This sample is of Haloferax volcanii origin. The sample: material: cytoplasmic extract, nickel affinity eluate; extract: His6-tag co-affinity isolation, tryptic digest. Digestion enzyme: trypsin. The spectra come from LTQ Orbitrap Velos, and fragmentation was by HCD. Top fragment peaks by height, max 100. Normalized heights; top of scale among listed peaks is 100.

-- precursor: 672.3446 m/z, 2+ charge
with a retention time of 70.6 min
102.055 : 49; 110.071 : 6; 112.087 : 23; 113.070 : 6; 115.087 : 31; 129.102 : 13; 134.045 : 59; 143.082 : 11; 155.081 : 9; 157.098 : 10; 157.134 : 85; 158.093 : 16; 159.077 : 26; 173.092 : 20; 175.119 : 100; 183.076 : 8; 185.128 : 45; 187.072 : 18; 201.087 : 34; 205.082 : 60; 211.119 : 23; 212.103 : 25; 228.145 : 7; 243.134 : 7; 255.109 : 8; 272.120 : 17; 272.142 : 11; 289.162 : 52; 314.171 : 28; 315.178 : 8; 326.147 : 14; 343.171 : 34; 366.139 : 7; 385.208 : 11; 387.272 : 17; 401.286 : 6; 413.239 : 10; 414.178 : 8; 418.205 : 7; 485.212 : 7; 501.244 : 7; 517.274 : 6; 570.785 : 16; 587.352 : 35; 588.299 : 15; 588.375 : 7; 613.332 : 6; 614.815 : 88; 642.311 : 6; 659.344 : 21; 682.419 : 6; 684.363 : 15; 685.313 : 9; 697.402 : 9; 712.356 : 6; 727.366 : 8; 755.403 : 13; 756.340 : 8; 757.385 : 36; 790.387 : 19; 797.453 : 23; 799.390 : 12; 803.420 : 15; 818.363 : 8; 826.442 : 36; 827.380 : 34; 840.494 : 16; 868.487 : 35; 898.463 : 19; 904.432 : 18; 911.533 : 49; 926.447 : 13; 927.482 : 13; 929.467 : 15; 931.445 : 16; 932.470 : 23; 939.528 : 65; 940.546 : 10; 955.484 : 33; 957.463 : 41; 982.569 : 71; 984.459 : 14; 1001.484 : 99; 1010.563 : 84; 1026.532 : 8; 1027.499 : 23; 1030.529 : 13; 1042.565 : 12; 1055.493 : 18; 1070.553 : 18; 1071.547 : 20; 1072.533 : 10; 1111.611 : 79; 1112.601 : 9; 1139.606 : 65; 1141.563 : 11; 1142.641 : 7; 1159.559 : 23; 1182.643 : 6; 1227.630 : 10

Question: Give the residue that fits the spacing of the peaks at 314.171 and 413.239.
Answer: Gap: 99.068 | Match: valine (V) | Residue mass: 99.068

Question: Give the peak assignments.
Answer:
134.05,y1
205.08,y2
818.36,y8
931.45,y9
1159.56,y11
185.13,b2
314.17,b3
413.24,b4
682.42,b6
797.45,b7
868.49,b8
939.53,b9
1010.56,b10
1139.61,b11
187.07,y2-H2O
157.13,a2
840.49,a8
911.53,a9
982.57,a10
1111.61,a11
343.17,internal RDA
102.06,imm(E)
112.09,imm(R-NH3)

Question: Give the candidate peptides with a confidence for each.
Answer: ALEVLRDAAAEAD
Match probability: 0.99
Lower-ranked matches: -

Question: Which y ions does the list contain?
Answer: y1, y2, y8, y9 and y11.

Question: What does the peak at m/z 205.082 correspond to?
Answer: The peak at m/z 205.082 is the ion y2, which here means the last 2 residues (AD), charge 1+.